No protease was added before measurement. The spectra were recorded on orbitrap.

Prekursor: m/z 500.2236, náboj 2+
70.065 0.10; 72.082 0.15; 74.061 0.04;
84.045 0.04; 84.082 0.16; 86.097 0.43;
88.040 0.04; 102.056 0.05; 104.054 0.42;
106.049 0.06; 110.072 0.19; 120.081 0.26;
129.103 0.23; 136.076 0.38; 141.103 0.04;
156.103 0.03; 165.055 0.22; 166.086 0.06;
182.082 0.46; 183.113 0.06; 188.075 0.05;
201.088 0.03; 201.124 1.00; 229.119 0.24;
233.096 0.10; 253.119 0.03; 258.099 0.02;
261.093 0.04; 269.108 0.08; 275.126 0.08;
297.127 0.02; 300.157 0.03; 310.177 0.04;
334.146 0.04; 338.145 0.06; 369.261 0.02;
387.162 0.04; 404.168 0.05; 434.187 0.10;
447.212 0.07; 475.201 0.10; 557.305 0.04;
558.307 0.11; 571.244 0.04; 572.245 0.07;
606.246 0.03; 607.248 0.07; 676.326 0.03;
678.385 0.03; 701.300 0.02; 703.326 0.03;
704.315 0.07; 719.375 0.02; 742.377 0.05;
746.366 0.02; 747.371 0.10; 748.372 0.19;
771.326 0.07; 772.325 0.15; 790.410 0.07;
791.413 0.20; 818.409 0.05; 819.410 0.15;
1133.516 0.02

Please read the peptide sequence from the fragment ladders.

Precursor record: m/z 500.2236 | charge 2+ | neutral mass 998.433 Da.

Reading the y ions from the C-terminus, with water plus a proton (19.018) as the start:
y1 166.086: +147.068 = F
y2 297.127: +131.041 = M
y3 434.187: +137.060 = H
y4 571.244: +137.057 = H
y6 771.326: +200.082 = a gap consistent with A + E
What is left from the last y ion to MH+: 228.11 = a gap consistent with D + L/I, or E + V

b ions read from the N-terminal end; the starting point is a proton (1.007):
b2 229.119: +228.112 = a gap consistent with D + L/I, or E + V, or M + P
b3 300.157: +71.038 = A
b(n) 703.326: +403.169 = a gap (residues unknown)
Last b -> MH+ - H2O (whole peptide): 278.10 = a gap consistent with D + Y, or F + M

Across the two ladders, b 300.157 to the complement of y 571.244: 129.05 = E

Reading, N- to C-terminus: {228.112}AEHHMF (unresolved stretches are given as masses).

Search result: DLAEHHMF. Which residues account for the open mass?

- DL: calculated 228.111, observed 228.112
Its calculated mass is 998.428 Da, and the precursor gives 998.433.

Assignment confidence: high
Fragment annotation: 84.045 is imm(E-H2O), 86.097 is imm(L/I), 88.040 is a1, 102.056 is imm(E), 104.054 is imm(M), 110.072 is imm(H), 120.081 is imm(F), 166.086 is y1, 201.088 is internal-AE, 201.124 is a2, 229.119 is b2, 269.108 is internal-HM, 275.126 is internal-HH, 297.127 is y2, 300.157 is b3, 338.145 is internal-AEH, 404.168 is internal-EHH, 434.187 is y3, 571.244 is y4, 703.326 is b6, 771.326 is y6